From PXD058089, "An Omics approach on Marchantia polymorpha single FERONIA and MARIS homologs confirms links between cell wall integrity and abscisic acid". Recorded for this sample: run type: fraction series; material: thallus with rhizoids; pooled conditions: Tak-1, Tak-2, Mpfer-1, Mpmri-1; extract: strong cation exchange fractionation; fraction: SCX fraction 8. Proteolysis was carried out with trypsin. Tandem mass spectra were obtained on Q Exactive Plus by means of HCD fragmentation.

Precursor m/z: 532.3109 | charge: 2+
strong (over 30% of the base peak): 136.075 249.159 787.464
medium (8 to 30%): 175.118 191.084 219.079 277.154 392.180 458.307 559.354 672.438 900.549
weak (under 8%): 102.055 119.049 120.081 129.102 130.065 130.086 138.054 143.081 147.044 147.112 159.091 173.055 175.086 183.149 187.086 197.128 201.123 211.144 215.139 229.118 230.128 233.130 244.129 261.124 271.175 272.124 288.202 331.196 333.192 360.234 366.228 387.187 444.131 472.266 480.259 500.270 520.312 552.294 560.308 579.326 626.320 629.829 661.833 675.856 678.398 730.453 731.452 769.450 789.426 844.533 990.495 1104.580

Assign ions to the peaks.
imm(Y) (136.075); y1 (175.118); internal LT-H2O (197.128); internal LD-CO (201.123); internal LT (215.139); internal LD (229.118); a2 (249.159); y2-NH3 (271.175); b2 (277.154); y2 (288.202); internal DLTG (387.187); b3 (392.180); y4 (458.307); y5 (559.354); y6 (672.438); y7-H2O (769.450); y7 (787.464); y8 (900.549)

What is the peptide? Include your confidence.
YLDLTGIIR (0.85); alternatively YLDITGILR (0.10)

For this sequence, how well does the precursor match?
Using the theoretical m/z of 532.3109, one obtains an error of -0.1 ppm.

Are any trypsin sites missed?
None.

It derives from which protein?
Cytochrome P450 (AXG93_2752s1880, A0A176VV52), residues 249 to 257; it is shared, with other genes numbering 2.